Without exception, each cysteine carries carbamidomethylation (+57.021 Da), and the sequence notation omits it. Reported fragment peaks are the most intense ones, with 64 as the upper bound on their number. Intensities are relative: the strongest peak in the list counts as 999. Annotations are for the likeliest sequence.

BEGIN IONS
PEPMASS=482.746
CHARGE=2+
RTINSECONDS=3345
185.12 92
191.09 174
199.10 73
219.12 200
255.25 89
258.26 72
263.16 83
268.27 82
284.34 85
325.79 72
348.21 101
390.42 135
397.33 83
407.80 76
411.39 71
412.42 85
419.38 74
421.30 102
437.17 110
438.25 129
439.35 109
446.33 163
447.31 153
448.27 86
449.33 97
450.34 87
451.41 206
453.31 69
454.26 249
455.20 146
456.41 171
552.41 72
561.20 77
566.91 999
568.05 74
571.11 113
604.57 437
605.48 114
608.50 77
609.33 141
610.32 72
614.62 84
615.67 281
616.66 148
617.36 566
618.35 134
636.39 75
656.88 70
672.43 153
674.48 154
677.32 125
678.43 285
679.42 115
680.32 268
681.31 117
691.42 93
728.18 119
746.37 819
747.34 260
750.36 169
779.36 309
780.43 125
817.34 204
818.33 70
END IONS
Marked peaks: a(2) 191.09, b(2) 219.12, y(2) 268.27, b(3) 348.21, y(3) 397.33, y(4) 454.26, y(5) 617.36, y(5) isotope 618.35, y(6) 746.37, y(6) isotope 747.34, y(7) 817.34, y(7) isotope 818.33
Putative peptide: FAEYGEIK[+8.0142], 0.99
PTMs: a heavy SILAC label on K8
Formula: C39[13C]6H65N7[15N]2O14
Calculated mass: 963.4793 Da
Matched intensity: 28%
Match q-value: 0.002
Organism: Homo sapiens
Neutral mass: 963.477 Da
Stretches of unproven order: I7-K8

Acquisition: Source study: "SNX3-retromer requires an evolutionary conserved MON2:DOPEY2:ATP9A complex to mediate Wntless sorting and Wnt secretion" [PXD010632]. organism=Homo sapiens. Sample details: strain: RPE-1; material: cell lysate; extract: GFP nanotrap immunoprecipitation; silac channels: GFP (light), GFP-SNX3 (medium), GFP-SNX12 (heavy). The digest was prepared with trypsin. Which instrument and fragmentation? LTQ Orbitrap Velos and CID. Fragments were measured at unit resolution, so match them within 0.5 m/z.